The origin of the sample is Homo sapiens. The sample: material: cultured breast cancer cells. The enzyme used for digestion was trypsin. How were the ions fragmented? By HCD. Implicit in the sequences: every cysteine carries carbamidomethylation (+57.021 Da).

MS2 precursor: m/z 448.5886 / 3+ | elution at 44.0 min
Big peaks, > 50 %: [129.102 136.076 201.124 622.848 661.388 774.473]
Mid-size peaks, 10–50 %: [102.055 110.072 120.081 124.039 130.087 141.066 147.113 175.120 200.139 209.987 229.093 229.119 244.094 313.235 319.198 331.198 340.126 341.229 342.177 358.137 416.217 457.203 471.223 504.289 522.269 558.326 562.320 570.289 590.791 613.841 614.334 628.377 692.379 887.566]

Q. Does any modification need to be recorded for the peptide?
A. No modifications to list.

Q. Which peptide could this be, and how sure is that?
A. VENNLIVDKATK (confidence 0.99)

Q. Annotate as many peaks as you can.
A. [(147.113, "y1"), (319.198, "y3"), (562.320, "y5"), (661.388, "y6"), (331.198, "y6^2"), (774.473, "y7"), (887.566, "y8"), (558.326, "y10^2"), (622.848, "y11^2"), (229.119, "b2"), (457.203, "b4"), (570.289, "b5"), (129.102, "y1-H2O"), (130.087, "y1-NH3"), (613.841, "y11-H2O^2"), (614.334, "y11-NH3^2"), (201.124, "a2"), (200.139, "KA internal"), (229.093, "NN internal"), (244.094, "EN internal"), (340.126, "ENN-H2O internal"), (342.177, "NNL internal"), (358.137, "ENN internal"), (416.217, "DKAT internal"), (471.223, "ENNL internal"), (102.055, "immonium E")]

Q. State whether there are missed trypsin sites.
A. After K9; 1 in total.

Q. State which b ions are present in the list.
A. b2, b4 and b5.

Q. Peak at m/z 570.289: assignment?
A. That's b5 at m/z 570.289, in other words the first 5 residues (VENNL), charge 1+.